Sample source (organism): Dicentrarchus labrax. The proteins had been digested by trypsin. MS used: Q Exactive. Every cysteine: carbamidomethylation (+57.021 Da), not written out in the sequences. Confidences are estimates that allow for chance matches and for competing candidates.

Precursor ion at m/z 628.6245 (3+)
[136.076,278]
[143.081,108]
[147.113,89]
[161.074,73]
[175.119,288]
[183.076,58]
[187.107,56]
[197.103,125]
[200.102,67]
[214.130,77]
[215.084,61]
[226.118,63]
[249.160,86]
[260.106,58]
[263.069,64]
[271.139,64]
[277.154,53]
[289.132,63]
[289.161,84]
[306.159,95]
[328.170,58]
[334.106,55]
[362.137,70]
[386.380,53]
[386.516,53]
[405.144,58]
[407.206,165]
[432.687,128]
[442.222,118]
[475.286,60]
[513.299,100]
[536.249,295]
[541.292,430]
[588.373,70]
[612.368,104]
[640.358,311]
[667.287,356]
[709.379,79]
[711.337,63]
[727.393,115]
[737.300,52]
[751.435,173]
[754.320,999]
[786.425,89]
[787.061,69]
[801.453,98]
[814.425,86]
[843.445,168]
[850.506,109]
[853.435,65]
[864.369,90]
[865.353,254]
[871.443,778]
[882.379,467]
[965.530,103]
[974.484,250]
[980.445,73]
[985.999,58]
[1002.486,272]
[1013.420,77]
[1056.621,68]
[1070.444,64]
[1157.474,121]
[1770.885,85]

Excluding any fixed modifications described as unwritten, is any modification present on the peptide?
The answer is no.

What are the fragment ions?
175.119 is y1; 306.159 is y2; 407.206 is y3; 536.249 is y4; 667.287 is y5; 754.320 is y6; 882.379 is y7; 1013.420 is y8; 1070.444 is y9; 1157.474 is y10; 214.130 is b2; 442.222 is b4; 541.292 is b5; 640.358 is b6; 727.393 is b7; 814.425 is b8; 871.443 is b9; 1002.486 is b10; 289.132 is y2-NH3; 737.300 is y6-NH3; 864.369 is y7-H2O; 865.353 is y7-NH3; 432.687 is y7-H2O++; 197.103 is b2-NH3; 709.379 is b7-H2O; 853.435 is b9-H2O; 513.299 is a5; 612.368 is a6; 786.425 is a8; 843.445 is a9; 974.484 is a10; 187.107 is internal-VS; 260.106 is internal-MQ; 328.170 is internal-PMV; 362.137 is internal-MET

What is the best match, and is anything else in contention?
GRPMVVSSGMQSMETMR 0.99

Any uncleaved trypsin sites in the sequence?
Missed sites: 0.

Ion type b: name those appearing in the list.
b2, b4, b5, b6, b7, b8, b9 and b10.

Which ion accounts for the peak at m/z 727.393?
At m/z 727.393 the ion is b7, which denotes the first 7 residues (GRPMVVS), charge 1+.